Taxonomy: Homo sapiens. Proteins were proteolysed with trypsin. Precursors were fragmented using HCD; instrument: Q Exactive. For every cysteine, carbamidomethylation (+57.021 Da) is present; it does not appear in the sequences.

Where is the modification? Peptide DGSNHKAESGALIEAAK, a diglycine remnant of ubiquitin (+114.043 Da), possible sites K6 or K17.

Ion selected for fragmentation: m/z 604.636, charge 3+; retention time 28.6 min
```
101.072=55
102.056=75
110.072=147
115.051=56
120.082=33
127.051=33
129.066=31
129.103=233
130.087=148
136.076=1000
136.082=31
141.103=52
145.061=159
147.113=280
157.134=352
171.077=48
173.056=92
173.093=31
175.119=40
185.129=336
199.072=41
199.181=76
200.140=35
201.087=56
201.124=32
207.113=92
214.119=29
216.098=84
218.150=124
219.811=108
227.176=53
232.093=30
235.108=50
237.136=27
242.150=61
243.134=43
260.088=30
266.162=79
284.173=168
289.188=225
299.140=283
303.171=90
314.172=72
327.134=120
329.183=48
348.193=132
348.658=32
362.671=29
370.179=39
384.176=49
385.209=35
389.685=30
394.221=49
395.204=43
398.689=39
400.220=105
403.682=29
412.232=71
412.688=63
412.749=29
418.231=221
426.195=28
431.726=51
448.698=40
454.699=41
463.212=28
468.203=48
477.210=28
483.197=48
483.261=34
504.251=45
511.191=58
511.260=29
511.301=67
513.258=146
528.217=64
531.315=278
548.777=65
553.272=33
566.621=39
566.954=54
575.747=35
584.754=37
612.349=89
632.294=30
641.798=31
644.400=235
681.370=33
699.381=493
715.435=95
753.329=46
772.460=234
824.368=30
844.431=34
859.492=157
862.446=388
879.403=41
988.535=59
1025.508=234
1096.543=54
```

With the modification on K6 there is a fit to y1+ at 147.113, y5+ at 531.315 and y6+ at 644.400; with it on K17 there is not. DGSNHK(gg)AESGALIEAAK, with K6 as the site.

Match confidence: 99%
Annotated peaks: 102.056 (immonium E), 110.072 (immonium H), 129.103 (y1-H2O+), 130.087 (y1-NH3+), 145.061 (a2+), 147.113 (y1+), 173.056 (b2+), 200.140 (y2-H2O+), 201.124 (y2-NH3+), 216.098 (internal SGA), 218.150 (y2+), 232.093 (a3+), 242.150 (internal GAL), 260.088 (b3+), 266.162 (y5++), 289.188 (y3+), 314.172 (internal IEA), 329.183 (internal SGAL), 385.209 (internal IEAA), 400.220 (y4-H2O+), 403.682 (b7-H2O++), 412.688 (b7++), 418.231 (y4+), 468.203 (b8-H2O++), 477.210 (b8++), 483.197 (a5+), 511.191 (b5+), 531.315 (y5+), 575.747 (b11-H2O++), 584.754 (b11++), 632.294 (b12-H2O++), 644.400 (y6+), 715.435 (y7+), 753.329 (b6+), 772.460 (y8+), 824.368 (b7+), 859.492 (y9+), 988.535 (y10+)